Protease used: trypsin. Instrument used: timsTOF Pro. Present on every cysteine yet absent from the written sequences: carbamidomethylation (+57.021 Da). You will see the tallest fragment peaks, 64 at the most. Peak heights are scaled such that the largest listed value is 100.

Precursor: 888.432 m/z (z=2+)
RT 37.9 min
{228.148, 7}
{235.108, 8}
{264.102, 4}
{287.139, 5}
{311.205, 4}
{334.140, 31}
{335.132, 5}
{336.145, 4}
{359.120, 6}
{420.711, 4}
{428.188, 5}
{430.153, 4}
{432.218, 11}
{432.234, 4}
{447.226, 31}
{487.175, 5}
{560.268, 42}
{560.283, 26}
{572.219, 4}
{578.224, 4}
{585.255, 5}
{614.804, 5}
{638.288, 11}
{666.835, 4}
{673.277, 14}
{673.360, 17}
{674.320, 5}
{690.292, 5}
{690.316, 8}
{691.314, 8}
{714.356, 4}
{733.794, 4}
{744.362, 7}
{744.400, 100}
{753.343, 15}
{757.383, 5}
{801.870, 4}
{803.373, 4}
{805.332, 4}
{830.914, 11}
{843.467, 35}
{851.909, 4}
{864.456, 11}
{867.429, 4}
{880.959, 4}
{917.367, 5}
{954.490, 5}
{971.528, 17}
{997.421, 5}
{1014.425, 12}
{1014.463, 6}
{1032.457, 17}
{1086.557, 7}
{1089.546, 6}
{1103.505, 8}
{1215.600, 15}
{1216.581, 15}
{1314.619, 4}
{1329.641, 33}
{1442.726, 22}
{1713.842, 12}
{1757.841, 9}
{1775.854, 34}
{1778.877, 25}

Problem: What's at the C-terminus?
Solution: R, arginine.

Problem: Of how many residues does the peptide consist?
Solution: Peptide length = 16 residues.

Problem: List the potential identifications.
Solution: DFALNEDQVAIQDAAR
Probability correct: 99%

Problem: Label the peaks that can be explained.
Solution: y4 = 432.218 | y5 = 560.283 | y6 = 673.360 | y7 = 744.400 | y8 = 843.467 | y9 = 971.528 | y10 = 1086.557 | y11 = 1215.600 | y12 = 1329.641 | y13 = 1442.726 | y14²⁺ = 757.383 | y15²⁺ = 830.914 | b3 = 334.140 | b4 = 447.226 | b6 = 690.316 | b7 = 805.332 | b9 = 1032.457 | b10 = 1103.505 | b11 = 1216.581 | y9-NH3 = 954.490 | b6-NH3 = 673.277 | b9-H2O = 1014.463 | a2 = 235.108 | precursor = 1775.854 | int(NED) = 359.120 | int(NEDQ) = 487.175

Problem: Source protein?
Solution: Acyl-CoA dehydrogenase, short-chain specific (CCNA_01412, A0A0H3C6G8), residues 4 to 19.

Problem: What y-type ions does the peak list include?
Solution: y4, y5, y6, y7, y8, y9, y10, y11, y12, y13, y14 and y15.

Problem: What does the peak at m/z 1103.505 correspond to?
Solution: Identity of m/z 1103.505: b10 - the first 10 residues (DFALNEDQVA), charge 1+.